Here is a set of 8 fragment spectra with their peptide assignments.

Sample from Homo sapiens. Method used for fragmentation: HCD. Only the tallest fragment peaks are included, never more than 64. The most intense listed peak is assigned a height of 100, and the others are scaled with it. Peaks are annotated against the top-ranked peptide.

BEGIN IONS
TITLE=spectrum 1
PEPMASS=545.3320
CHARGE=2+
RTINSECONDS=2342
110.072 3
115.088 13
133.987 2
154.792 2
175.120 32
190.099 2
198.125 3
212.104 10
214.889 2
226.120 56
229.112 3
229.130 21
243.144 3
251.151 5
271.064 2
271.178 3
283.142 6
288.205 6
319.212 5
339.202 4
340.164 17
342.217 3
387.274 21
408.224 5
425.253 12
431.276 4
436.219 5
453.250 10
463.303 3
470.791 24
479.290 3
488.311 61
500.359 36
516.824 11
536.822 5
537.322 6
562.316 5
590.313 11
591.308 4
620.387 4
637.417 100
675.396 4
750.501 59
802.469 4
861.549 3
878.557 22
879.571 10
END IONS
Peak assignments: y5 at 637.42, y8^2+ at 488.31, y6 at 750.50, internal-PQ at 226.12, y4 at 500.36, y1 at 175.12, y7 at 878.56, y3 at 387.27, b4 at 340.16, a5 at 425.25, b6 at 590.31, y9^2+ at 516.82, b3 at 212.10, b5 at 453.25, parent-17^2+ 13C at 537.32, internal-GPQ at 283.14, y2 at 288.21, internal-LH at 251.15, b5-17 at 436.22, a6 at 562.32, y5^2+ at 319.21, parent-17^2+ at 536.82, b8 at 802.47, y5-17 at 620.39, y7-17^2+ at 431.28, internal-PQL at 339.20, internal-LHLV at 463.30, y7-17 at 861.55, imm. H at 110.07, internal-PQ-28 at 198.13, y2-17 at 271.18
Matches: {"GGPQLHLVIR": "very strong, 99%"}
Molecular formula: C49H84N16O12
From protein: PDZ domain-containing protein MAGIX (MAGIX, Q9H6Y5)
Precursor neutral mass: 1088.649 Da
Order not fixed by the main ion series: none

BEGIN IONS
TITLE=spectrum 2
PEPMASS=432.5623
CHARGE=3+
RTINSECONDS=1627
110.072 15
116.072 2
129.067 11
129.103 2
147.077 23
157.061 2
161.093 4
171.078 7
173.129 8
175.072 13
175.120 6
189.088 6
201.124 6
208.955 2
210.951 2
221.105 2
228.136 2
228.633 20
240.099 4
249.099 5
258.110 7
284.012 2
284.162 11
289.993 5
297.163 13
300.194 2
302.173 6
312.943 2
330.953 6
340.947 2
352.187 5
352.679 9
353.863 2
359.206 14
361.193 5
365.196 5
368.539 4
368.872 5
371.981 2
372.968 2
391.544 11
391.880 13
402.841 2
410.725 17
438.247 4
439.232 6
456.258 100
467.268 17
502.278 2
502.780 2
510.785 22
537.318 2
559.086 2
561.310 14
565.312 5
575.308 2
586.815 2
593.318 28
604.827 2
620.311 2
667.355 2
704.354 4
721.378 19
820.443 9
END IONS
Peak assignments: y4 at 456.26, y5 at 593.32, a2 at 147.08, y9^2+ at 510.79, y4^2+ at 228.63, y6 at 721.38, y8^2+ at 467.27, y7^2+ at 410.73, imm. H at 110.07, y10^2+ at 561.31, y3 at 359.21, y5^2+ at 297.16, b2 at 175.07, internal-TSL-18 at 284.16, y7 at 820.44, y6-17^2+ at 352.68, internal-SL-28 at 173.13, b3-18 at 258.11, internal-ST-18 at 171.08, y4-17 at 439.23, internal-ST at 189.09, internal-TSL at 302.17, internal-SL at 201.12, y1 at 175.12, y6^2+ at 361.19, y6-18^2+ at 352.19, internal-VQH at 365.20, y4-18 at 438.25, y6-17 at 704.35, internal-ST-28 at 161.09, internal-VQ at 228.14, b6 at 575.31, y11^2+ at 604.83, b2-18 at 157.06, internal-SLV at 300.19
Matches: {"SSTSLVQHPPSR": "very strong, 99%"}
Molecular formula: C54H90N18O19
From protein: PDZ domain-containing protein MAGIX (MAGIX, Q9H6Y5)
Precursor neutral mass: 1294.665 Da
Order not fixed by the main ion series: P10-S11

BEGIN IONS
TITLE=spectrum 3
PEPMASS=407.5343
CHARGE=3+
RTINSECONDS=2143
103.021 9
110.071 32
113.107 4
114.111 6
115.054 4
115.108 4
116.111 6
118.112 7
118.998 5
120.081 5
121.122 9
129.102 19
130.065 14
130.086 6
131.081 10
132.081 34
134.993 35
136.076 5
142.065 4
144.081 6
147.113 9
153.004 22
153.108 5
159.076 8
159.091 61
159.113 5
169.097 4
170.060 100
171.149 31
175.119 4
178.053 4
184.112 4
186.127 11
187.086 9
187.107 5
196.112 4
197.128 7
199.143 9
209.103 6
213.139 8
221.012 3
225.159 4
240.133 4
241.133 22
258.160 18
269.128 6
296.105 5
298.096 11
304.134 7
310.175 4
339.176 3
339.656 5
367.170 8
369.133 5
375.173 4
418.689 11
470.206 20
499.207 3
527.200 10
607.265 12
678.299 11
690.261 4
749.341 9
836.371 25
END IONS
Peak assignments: imm. W at 159.09, imm. H at 110.07, y7 at 836.37, y3 at 470.21, y1-18 at 129.10, a2 at 258.16, y4 at 607.27, y7^2+ at 418.69, y5 at 678.30, y1 at 147.11, y6 at 749.34, internal-SAAH at 367.17, y4^2+ at 304.13, y1-17 at 130.09, imm. Y at 136.08, internal-AHC[+57.0215] at 369.13, y5^2+ at 339.66, y2 at 310.18, y6^2+ at 375.17
Matches: {"WVVSAAHC[+57.0215]YK": "very strong, 99%"}
Molecular formula: C56H81N15O14S
From protein: Trypsin-3 (PRSS3, P35030)
Precursor neutral mass: 1219.581 Da
Order not fixed by the main ion series: W1-V3

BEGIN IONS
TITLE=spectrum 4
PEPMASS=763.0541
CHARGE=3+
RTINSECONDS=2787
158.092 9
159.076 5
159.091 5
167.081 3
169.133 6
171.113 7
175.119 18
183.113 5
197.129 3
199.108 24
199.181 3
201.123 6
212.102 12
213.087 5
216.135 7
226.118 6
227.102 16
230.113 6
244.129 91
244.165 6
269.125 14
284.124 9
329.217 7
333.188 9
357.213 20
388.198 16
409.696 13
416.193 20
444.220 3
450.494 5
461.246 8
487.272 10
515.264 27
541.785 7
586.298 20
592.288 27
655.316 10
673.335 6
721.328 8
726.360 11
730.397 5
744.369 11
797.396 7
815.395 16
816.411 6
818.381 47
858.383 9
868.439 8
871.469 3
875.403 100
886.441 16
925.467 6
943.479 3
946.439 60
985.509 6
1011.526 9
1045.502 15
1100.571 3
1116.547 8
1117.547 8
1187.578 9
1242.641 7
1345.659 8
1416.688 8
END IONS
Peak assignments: y8 at 875.40, b3 at 244.13, y9 at 946.44, y7 at 818.38, y5 at 592.29, internal-PGGGFV at 515.26, internal-PE-28 at 199.11, b4 at 357.21, internal-PGGGF at 416.19, y1 at 175.12, internal-PE at 227.10, y10 at 1045.50, internal-PGGG at 269.13, y7^2+ at 409.70, internal-PGG at 212.10, y12 at 1187.58, y3 at 333.19, internal-GPE at 284.12, y1-17 at 158.09, b12-18 at 1011.53, y8-17 at 858.38, y11 13C at 1117.55, y6 at 721.33, y11 at 1116.55, y14 at 1345.66, y4 at 461.25, y15 at 1416.69, a4 at 329.22, b15 at 1242.64, internal-VA at 171.11, a3 at 216.14, internal-QT at 230.11, y14^2+ at 673.34, b3-18 at 226.12, internal-AS at 159.08, b13 at 1100.57, y4-17 at 444.22, b10 at 871.47
Matches: {"SGVLPGGGFVASAAAVAGPEMQTGR": "very strong, 99%"}
Molecular formula: C98H159N29O32S
From protein: EGF-containing fibulin-like extracellular matrix protein 1 (EFEMP1, Q12805)
Precursor neutral mass: 2286.140 Da
Order not fixed by the main ion series: S1-V3, P5-V10, S12-A13, T23-G24

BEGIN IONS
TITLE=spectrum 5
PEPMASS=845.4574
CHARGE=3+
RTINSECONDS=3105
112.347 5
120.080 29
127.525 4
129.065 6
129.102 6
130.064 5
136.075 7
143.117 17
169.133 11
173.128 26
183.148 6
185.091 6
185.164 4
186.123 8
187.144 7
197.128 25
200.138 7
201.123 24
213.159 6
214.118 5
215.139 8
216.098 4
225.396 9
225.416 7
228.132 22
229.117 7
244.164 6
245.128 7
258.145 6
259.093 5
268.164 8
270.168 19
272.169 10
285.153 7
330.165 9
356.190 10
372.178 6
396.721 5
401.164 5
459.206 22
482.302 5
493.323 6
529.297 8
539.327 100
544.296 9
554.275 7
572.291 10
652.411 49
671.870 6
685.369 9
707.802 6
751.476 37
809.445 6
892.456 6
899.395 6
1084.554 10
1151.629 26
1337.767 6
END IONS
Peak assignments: y5 at 539.33, y6 at 652.41, y7 at 751.48, y11 at 1151.63, a2 at 173.13, b2 at 201.12, b4 at 459.21, y5^2+ at 270.17, internal-NQL at 356.19, y2 at 272.17, b5 at 572.29, b6 at 685.37, b3 at 330.17, a5 at 544.30, internal-LPG at 268.16, b5-18 at 554.28, internal-LD at 229.12, internal-LV at 213.16, internal-LEE at 372.18, internal-LGDD at 401.16, internal-EE at 259.09, internal-LV-28 at 185.16
Matches: {"SLEELILDNNQLGDDLVLPGLPR selected as M+1": "strong, 90%"}
Molecular formula: C111H185N29O38
From protein: Leucine-rich melanocyte differentiation-associated protein (LRMDA, Q9H2I8)
Precursor neutral mass: 2533.350 Da (M+1 peak)
Order not fixed by the main ion series: S1-L2, L7-L12, G13-L16, P19-L21, P22-R23

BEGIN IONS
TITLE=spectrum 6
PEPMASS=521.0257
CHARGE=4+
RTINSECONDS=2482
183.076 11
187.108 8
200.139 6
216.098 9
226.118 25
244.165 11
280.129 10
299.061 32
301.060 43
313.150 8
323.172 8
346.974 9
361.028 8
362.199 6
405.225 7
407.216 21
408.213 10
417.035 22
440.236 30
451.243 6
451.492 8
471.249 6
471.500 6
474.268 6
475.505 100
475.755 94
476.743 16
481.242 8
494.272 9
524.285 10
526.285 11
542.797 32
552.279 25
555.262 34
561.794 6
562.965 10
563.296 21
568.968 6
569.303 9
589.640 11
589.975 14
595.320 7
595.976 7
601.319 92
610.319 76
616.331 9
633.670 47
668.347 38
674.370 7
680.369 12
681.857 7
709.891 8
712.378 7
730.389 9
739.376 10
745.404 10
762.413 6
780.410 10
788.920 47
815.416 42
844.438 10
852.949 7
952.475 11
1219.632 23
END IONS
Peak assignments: y17^4+ at 475.51, y17^4+ 13C at 475.76, y16^3+ at 601.32, y10^2+ at 610.32, y17^3+ at 633.67, y14^2+ at 788.92, y6 at 815.42, y5 at 668.35, y4 at 555.26, y3 at 440.24, internal-PQ at 226.12, internal-PPQSAA at 552.28, y10 at 1219.63, y10^3+ at 407.22, y7^2+ at 476.74, y7 at 952.48, b2 at 183.08, y14^3+ at 526.29, b9-18 at 844.44, y13^2+ at 745.40, y14-17^2+ at 780.41, y6^2+ at 408.21, b3 at 280.13, y15^3+ 13C at 569.30, internal-QS at 216.10, y16^4+ 13C at 451.49, internal-PPQ at 323.17, internal-PQS at 313.15, internal-PPQSA at 481.24, y12^2+ at 709.89, y11^2+ at 674.37, internal-PGLH at 405.23, y15^2+ at 852.95, y16^4+ at 451.24, y15^3+ at 568.97, internal-AK at 200.14, b10-18^2+ at 471.25, y9^2+ at 561.79
Matches: {"[-17.0265]-QAPPQSAAKPGLHFIDQHR": "very strong, 99%"}
Molecular formula: C93H141N29O26
From protein: Apoptosis-associated speck-like protein containing a CARD (PYCARD, Q9ULZ3)
Precursor neutral mass: 2080.074 Da
Order not fixed by the main ion series: Q1-A2, G11-L12, Q17-R19

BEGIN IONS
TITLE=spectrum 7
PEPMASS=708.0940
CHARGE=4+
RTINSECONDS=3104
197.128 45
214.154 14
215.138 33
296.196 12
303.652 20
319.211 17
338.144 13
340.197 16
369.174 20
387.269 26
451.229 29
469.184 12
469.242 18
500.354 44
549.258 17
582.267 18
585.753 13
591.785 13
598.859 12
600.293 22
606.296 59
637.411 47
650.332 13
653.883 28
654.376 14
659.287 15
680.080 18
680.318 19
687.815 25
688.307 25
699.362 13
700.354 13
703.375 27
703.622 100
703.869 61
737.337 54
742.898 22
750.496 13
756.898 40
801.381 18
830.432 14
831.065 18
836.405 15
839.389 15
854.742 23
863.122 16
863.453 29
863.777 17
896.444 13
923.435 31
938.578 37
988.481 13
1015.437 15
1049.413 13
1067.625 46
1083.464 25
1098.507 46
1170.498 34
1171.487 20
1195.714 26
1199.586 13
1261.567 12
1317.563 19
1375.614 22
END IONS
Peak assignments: y5 at 606.30, y6 at 737.34, b2-18 at 197.13, b13^2+ at 756.90, y10 at 1170.50, b2 at 215.14, y8 at 923.44, y4-18 at 451.23, y9 at 1083.46, y6^2+ at 369.17, y5^2+ at 303.65, y11 at 1317.56, y4 at 469.24, y3 at 340.20, y7 at 836.41, y21^3+ at 839.39, y11^2+ at 659.29, b14^2+ at 830.43, internal-HEA at 338.14, y10^2+ at 585.75, b17-18^2+ at 988.48, internal-MHEA at 469.18, b3-18 at 296.20
Matches: {"LTVDKSRWQQGNVFSC[+57.0215]SVMHEALH": "very strong, 99%"}
Molecular formula: C122H189N37O37S2
Precursor neutral mass: 2828.347 Da
Order not fixed by the main ion series: L1-T2, D4-V13, A22-H24

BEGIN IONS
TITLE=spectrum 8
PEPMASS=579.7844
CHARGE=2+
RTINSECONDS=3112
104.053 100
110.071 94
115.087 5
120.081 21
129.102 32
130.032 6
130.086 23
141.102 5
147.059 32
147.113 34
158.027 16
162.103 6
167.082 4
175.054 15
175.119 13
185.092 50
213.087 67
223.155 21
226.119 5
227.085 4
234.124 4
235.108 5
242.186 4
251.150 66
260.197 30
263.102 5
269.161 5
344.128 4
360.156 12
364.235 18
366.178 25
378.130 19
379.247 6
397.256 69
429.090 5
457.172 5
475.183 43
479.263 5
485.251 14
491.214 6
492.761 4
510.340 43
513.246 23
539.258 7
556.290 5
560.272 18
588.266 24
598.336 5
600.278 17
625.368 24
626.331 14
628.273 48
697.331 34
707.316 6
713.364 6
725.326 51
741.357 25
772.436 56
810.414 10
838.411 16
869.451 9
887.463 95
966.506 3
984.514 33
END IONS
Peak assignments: imm. M at 104.05, y7 at 887.46, imm. H at 110.07, y3 at 397.26, internal-PD at 213.09, internal-LH at 251.15, y6 at 772.44, internal-PDFDLH at 725.33, internal-PD-28 at 185.09, y4 at 510.34, internal-PDFD at 475.18, y1 at 147.11, y8 at 984.51, y1-18 at 129.10, a1 at 147.06, y2 at 260.20, internal-DLH at 366.18, internal-PDFDL at 588.27, y5 at 625.37, internal-FDLH at 513.25, y1-17 at 130.09, imm. F at 120.08, internal-LH-28 at 223.16, internal-DFD at 378.13, internal-LHL at 364.24, b1 at 175.05, internal-PDF at 360.16, y7-18 at 869.45, internal-DFDL at 491.21, y3-18 at 379.25, internal-DLHL at 479.26, internal-DF at 263.10, internal-DF-28 at 235.11, y8^2+ at 492.76, y2-18 at 242.19, y8-18 at 966.51
Matches: {"[+43.0058]-MPDFDLHLK": "very strong, 99%"}
Molecular formula: C52H79N13O15S
From protein: Neuroblast differentiation-associated protein AHNAK (AHNAK, Q09666)
Precursor neutral mass: 1157.554 Da
Order not fixed by the main ion series: none